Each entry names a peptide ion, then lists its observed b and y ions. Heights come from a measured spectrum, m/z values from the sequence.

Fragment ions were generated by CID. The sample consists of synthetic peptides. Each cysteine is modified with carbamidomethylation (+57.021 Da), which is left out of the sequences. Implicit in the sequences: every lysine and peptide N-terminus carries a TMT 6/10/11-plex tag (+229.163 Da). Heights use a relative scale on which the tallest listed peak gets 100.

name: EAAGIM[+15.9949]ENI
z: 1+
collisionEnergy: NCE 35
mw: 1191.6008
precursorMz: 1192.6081
data:
  - [359.213, 9, "b1"]
  - [430.250, 21, "b2"]
  - [501.287, 33, "b3"]
  - [522.223, 2, "y4"]
  - [558.308, 44, "b4"]
  - [671.393, 100, "b5"]
  - [692.328, 1, "y6"]
  - [763.365, 5, "y7"]
  - [818.428, 27, "b6"]
  - [834.403, 15, "y8"]
  - [947.471, 57, "b7"]
  - [1061.513, 63, "b8"]

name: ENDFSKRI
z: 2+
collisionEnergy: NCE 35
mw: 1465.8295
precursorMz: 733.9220
data:
  - [288.203, 1, "y2"]
  - [359.213, 14, "b1"]
  - [440.284, 18, "y5^2"]
  - [473.256, 12, "b2"]
  - [497.798, 12, "y6^2"]
  - [554.819, 38, "y7^2"]
  - [588.283, 100, "b3"]
  - [590.324, 12, "b6^2"]
  - [645.461, 21, "y3"]
  - [668.375, 97, "b7^2"]
  - [822.383, 4, "b5"]
  - [879.561, 84, "y5"]
  - [994.588, 5, "y6"]
  - [1108.631, 11, "y7"]
  - [1179.641, 7, "b6"]

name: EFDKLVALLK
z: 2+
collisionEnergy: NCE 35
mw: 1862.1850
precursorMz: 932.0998
data:
  - [359.213, 5, "b1"]
  - [376.276, 28, "y1"]
  - [443.320, 1, "y6^2"]
  - [489.360, 26, "y2"]
  - [506.281, 5, "b2"]
  - [546.329, 4, "b5^2"]
  - [595.863, 9, "b6^2"]
  - [602.444, 15, "y3"]
  - [621.308, 52, "b3"]
  - [621.949, 100, "y7^2"]
  - [631.381, 16, "b7^2"]
  - [673.481, 33, "y4"]
  - [679.463, 7, "y8^2"]
  - [687.924, 15, "b8^2"]
  - [744.466, 8, "b9^2"]
  - [752.997, 35, "y9^2"]
  - [772.549, 20, "y5"]
  - [885.633, 14, "y6"]
  - [978.566, 14, "b4"]
  - [1091.650, 22, "b5"]
  - [1190.719, 30, "b6"]
  - [1242.891, 48, "y7"]
  - [1261.756, 26, "b7"]
  - [1357.918, 4, "y8"]
  - [1374.840, 28, "b8"]
  - [1487.924, 25, "b9"]
  - [1504.987, 9, "y9"]

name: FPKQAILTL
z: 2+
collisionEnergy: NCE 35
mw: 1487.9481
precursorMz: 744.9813
data:
  - [377.239, 14, "b1"]
  - [480.308, 9, "b4^2"]
  - [515.826, 44, "b5^2"]
  - [572.368, 82, "b6^2"]
  - [628.910, 100, "b7^2"]
  - [679.434, 59, "b8^2"]
  - [831.549, 1, "b3"]
  - [959.608, 2, "b4"]
  - [1030.645, 3, "b5"]
  - [1112.724, 31, "y8"]
  - [1143.729, 4, "b6"]
  - [1256.813, 2, "b7"]

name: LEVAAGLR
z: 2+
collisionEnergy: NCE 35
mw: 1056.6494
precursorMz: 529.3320
data:
  - [175.119, 25, "y1"]
  - [288.203, 1, "y2"]
  - [343.254, 25, "b1"]
  - [345.224, 6, "y3"]
  - [416.262, 11, "y4"]
  - [472.297, 64, "b2"]
  - [487.299, 20, "y5"]
  - [571.365, 30, "b3"]
  - [586.367, 58, "y6"]
  - [642.402, 52, "b4"]
  - [713.440, 47, "b5"]
  - [715.410, 61, "y7"]
  - [770.461, 100, "b6"]
  - [883.545, 48, "b7"]

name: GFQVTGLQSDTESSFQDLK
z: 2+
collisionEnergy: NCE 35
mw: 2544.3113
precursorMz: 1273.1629
data:
  - [376.276, 10, "y1"]
  - [434.260, 10, "b2"]
  - [489.360, 100, "y2"]
  - [562.319, 65, "b3"]
  - [604.387, 22, "y3"]
  - [661.387, 62, "b4"]
  - [732.445, 9, "y4"]
  - [762.435, 48, "b5"]
  - [819.456, 38, "b6"]
  - [879.514, 19, "y5"]
  - [892.449, 7, "y14^2"]
  - [932.540, 75, "b7"]
  - [942.973, 19, "y15^2"]
  - [966.546, 31, "y6"]
  - [1053.578, 86, "y7"]
  - [1056.536, 6, "y17^2"]
  - [1060.599, 92, "b8"]
  - [1130.071, 9, "y18^2"]
  - [1147.631, 15, "b9"]
  - [1182.620, 22, "y8"]
  - [1262.658, 23, "b10"]
  - [1283.668, 70, "y9"]
  - [1363.706, 13, "b11"]
  - [1398.695, 20, "y10"]
  - [1485.727, 48, "y11"]
  - [1492.748, 46, "b12"]
  - [1613.786, 6, "y12"]
  - [1666.812, 15, "b14"]
  - [1783.891, 60, "y14"]
  - [1884.939, 51, "y15"]
  - [1984.007, 7, "y16"]

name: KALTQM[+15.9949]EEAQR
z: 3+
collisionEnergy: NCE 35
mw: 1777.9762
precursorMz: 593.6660
data:
  - [329.736, 33, "b2^2"]
  - [374.215, 67, "y3"]
  - [386.278, 67, "b3^2"]
  - [436.802, 33, "b4^2"]
  - [500.831, 67, "b5^2"]
  - [503.257, 33, "y4"]
  - [561.266, 100, "y9^2"]
  - [638.870, 33, "b7^2"]
  - [703.392, 100, "b8^2"]
  - [738.910, 33, "b9^2"]
  - [771.549, 33, "b3"]
  - [779.335, 67, "y6"]
  - [802.940, 33, "b10^2"]

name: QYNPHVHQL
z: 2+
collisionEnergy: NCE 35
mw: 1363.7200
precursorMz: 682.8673
data:
  - [248.648, 5, "y4^2"]
  - [260.160, 4, "y2"]
  - [358.229, 4, "b1"]
  - [365.703, 3, "y6^2"]
  - [397.219, 29, "y3"]
  - [435.227, 17, "b5^2"]
  - [484.761, 15, "b6^2"]
  - [496.288, 6, "y4"]
  - [504.257, 9, "y8^2"]
  - [521.292, 4, "b2"]
  - [553.291, 60, "b7^2"]
  - [617.320, 100, "b8^2"]
  - [633.347, 6, "y5"]
  - [635.335, 27, "b3"]
  - [730.399, 14, "y6"]
  - [732.388, 3, "b4"]
  - [844.442, 1, "y7"]
  - [869.447, 33, "b5"]
  - [968.515, 73, "b6"]
  - [1007.506, 7, "y8"]
  - [1105.574, 6, "b7"]

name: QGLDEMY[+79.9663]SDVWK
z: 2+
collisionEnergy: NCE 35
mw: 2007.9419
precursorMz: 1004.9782
data:
  - [358.229, 9, "b1"]
  - [376.276, 44, "y1"]
  - [415.250, 7, "b2"]
  - [528.334, 10, "b3"]
  - [562.355, 27, "y2"]
  - [619.280, 5, "y7^2"]
  - [643.361, 82, "b4"]
  - [661.423, 59, "y3"]
  - [683.801, 3, "y8^2"]
  - [741.315, 3, "y9^2"]
  - [772.404, 20, "b5"]
  - [776.450, 12, "y4"]
  - [826.367, 4, "y11^2"]
  - [863.482, 14, "y5"]
  - [903.444, 18, "b6"]
  - [1106.512, 11, "y6"]
  - [1146.474, 6, "b7"]
  - [1233.506, 2, "b8"]
  - [1237.553, 12, "y7"]
  - [1348.533, 100, "b9"]
  - [1366.595, 4, "y8"]
  - [1447.601, 15, "b10"]
  - [1481.622, 10, "y9"]
  - [1594.706, 3, "y10"]
  - [1633.681, 15, "b11"]
  - [1651.728, 16, "y11"]

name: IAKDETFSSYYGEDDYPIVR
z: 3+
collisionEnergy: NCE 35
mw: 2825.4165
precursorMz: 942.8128
data:
  - [343.254, 2, "b1"]
  - [386.278, 1, "b3^2"]
  - [443.792, 23, "b4^2"]
  - [484.324, 6, "y4"]
  - [508.313, 9, "b5^2"]
  - [558.837, 4, "b6^2"]
  - [613.788, 1, "y10^2"]
  - [632.371, 10, "b7^2"]
  - [647.388, 62, "y5"]
  - [675.887, 10, "b8^2"]
  - [719.403, 14, "b9^2"]
  - [762.414, 15, "y6"]
  - [771.549, 2, "b3"]
  - [800.935, 15, "b10^2"]
  - [877.441, 6, "y7"]
  - [882.466, 25, "b11^2"]
  - [886.576, 8, "b4"]
  - [906.410, 2, "y15^2"]
  - [910.977, 17, "b12^2"]
  - [975.498, 11, "b13^2"]
  - [1006.484, 3, "y8"]
  - [1015.619, 2, "b5"]
  - [1033.012, 26, "b14^2"]
  - [1063.505, 19, "y9"]
  - [1090.525, 100, "b15^2"]
  - [1116.667, 2, "b6"]
  - [1172.057, 17, "b16^2"]
  - [1220.583, 2, "b17^2"]
  - [1226.569, 16, "y10"]
  - [1242.592, 10, "y19^2"]
  - [1263.735, 3, "b7"]
  - [1277.125, 4, "b18^2"]
  - [1326.660, 4, "b19^2"]
  - [1350.767, 2, "b8"]
  - [1389.632, 4, "y11"]
  - [1437.799, 2, "b9"]
  - [1476.664, 5, "y12"]
  - [1563.696, 4, "y13"]
  - [1600.862, 2, "b10"]
  - [1710.765, 2, "y14"]
  - [1811.812, 3, "y15"]
  - [1940.855, 5, "y16"]

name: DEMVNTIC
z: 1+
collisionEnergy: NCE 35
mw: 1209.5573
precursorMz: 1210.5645
data:
  - [345.197, 5, "b1"]
  - [474.240, 27, "b2"]
  - [605.280, 46, "b3"]
  - [606.292, 2, "y5"]
  - [704.349, 55, "b4"]
  - [818.392, 57, "b5"]
  - [866.375, 1, "y7"]
  - [919.439, 92, "b6"]
  - [1032.523, 100, "b7"]